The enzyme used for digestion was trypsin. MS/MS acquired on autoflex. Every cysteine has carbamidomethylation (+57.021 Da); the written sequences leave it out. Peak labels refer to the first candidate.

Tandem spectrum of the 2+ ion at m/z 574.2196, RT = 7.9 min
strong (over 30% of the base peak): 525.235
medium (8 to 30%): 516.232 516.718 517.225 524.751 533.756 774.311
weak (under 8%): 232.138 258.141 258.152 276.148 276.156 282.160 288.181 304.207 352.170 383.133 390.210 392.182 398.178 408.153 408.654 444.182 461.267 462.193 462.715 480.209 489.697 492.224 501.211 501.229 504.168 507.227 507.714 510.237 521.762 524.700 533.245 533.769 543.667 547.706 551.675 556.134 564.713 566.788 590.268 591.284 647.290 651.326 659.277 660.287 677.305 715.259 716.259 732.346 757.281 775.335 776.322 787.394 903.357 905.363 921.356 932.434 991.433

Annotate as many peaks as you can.
  258.141 y(2)-H2O
  276.156 y(2)
  517.225 y(5)-H3PO4
  525.235 precursor-H3PO4²⁺
  533.245 b(4)
  590.268 b(5)
  659.277 b(6)-H3PO4
  757.281 b(6)
  774.311 b(7)-H3PO4
  903.357 b(8)-H3PO4

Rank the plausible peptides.
  RFNDGS(+79.97)DEK (99%)

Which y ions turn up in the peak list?
y2.

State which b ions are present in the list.
b4, b5 and b6.

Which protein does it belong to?
ATP synthase F(1) complex subunit alpha, mitochondrial (ATP5F1A, P25705), residues 231 to 239.